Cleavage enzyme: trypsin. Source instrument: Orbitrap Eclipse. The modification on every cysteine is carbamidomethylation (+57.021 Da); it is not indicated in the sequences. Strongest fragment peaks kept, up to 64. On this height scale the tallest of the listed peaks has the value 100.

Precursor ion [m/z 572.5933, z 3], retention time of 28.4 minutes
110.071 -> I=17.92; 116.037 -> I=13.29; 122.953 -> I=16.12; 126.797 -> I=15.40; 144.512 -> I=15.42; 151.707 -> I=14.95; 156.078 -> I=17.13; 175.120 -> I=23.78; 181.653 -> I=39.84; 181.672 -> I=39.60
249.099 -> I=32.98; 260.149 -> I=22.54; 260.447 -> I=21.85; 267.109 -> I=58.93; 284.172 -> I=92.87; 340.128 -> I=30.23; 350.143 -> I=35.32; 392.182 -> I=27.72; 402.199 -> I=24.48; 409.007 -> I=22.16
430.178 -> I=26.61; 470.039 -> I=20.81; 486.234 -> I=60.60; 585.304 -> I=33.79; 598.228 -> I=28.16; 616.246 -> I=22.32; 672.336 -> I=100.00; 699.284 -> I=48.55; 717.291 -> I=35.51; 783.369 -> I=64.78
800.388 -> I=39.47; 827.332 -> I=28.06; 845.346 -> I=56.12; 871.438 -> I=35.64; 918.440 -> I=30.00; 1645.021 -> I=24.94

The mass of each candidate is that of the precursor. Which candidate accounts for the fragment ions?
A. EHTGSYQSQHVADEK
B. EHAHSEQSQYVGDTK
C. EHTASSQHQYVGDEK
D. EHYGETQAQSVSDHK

Option: D; peptide: EHYGETQAQSVSDHK.

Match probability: 99%
Assigned peaks: 110.07 immonium H; 249.10 b2-H2O; 267.11 b2; 284.17 y2; 340.13 int(SDH); 350.14 b6-H2O^2; 392.18 y7-NH3^2; 402.20 int(QSVS); 430.18 b3; 486.23 y4; 585.30 y5; 598.23 b5-H2O; 616.25 b5; 672.34 y6; 699.28 b6-H2O; 717.29 b6; 783.37 y7-NH3; 800.39 y7; 827.33 b7-H2O; 845.35 b7; 871.44 y8